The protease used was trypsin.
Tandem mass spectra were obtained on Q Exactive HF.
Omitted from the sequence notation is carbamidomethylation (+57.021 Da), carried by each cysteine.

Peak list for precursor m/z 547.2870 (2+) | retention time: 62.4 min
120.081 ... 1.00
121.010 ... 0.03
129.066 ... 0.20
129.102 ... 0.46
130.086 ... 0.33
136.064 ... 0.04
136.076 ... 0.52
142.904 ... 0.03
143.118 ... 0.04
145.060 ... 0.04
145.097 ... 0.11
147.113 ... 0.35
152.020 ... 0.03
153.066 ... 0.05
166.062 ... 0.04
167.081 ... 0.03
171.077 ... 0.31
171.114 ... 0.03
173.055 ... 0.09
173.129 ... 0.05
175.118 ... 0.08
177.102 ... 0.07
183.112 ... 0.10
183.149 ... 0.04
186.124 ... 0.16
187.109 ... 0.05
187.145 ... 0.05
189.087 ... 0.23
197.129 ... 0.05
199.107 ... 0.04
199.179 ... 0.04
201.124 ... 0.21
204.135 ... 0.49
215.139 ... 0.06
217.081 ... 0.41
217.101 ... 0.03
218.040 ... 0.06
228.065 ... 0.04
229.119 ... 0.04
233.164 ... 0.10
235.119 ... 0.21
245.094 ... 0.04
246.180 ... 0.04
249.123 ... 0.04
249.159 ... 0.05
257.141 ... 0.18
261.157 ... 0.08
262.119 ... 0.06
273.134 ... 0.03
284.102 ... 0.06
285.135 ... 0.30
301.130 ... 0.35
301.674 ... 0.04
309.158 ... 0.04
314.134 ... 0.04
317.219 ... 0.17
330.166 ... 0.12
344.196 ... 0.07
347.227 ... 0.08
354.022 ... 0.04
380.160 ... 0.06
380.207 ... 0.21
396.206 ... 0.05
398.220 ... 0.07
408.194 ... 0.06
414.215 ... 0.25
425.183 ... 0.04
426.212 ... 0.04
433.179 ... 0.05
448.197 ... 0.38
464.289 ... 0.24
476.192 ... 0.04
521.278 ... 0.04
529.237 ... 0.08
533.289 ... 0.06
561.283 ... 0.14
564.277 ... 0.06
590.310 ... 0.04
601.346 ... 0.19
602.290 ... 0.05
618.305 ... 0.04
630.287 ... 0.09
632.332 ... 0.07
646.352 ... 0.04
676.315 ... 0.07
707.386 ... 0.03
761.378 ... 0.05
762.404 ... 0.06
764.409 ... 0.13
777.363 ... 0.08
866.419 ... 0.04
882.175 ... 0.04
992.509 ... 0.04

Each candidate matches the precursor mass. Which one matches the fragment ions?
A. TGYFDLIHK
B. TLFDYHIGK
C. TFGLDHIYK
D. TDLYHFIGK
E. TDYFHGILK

Select D (TDLYHFIGK).

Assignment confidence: 99%
Annotated peaks: y1 +K at 147.113; y2 +G at 204.135; y3 +I at 317.219; y4 +F at 464.289; y5 +H at 601.346; y6 +Y at 764.409; b2 +TD at 217.081; b3 +L at 330.166; b5 +YH at 630.287; b6 +F at 777.363; y1-H2O at 129.102; y1-NH3 at 130.086; y2-H2O at 186.124; y2-NH3 at 187.109; a2 at 189.087; a5 at 602.290; internal HFI at 398.220; internal LYH at 414.215; internal YHF at 448.197; internal DLYH at 529.237; internal LYHF at 561.283; immonium F at 120.081; immonium Y at 136.076